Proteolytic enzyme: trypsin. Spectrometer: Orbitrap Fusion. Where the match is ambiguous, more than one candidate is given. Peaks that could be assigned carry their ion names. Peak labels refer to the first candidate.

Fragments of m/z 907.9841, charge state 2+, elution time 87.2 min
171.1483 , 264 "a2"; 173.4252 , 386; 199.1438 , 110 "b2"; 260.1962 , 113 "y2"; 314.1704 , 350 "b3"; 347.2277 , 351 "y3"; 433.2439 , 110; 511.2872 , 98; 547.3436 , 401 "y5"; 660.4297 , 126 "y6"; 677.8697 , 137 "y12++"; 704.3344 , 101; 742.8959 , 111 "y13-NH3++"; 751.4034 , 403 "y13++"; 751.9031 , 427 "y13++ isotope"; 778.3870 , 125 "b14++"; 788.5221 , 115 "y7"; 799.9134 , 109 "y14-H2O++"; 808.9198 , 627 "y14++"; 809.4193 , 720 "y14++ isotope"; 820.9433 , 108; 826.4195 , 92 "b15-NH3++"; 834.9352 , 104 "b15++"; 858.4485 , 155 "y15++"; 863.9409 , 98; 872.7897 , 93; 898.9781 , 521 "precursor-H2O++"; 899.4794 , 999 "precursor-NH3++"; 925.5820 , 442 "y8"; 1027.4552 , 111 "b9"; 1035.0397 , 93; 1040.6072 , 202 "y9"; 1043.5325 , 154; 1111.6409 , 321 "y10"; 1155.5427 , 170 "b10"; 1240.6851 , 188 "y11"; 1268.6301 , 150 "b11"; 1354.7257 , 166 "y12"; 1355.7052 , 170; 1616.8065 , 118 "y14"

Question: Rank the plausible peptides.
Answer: VVDFNEADHKISLSIK
Chance of being right: 99%

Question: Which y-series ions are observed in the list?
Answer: y2, y3, y5, y6, y7, y8, y9, y10, y11, y12, y13, y14 and y15.

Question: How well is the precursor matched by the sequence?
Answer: The calculated value is m/z 907.9860, and the resulting error is -2.1 ppm.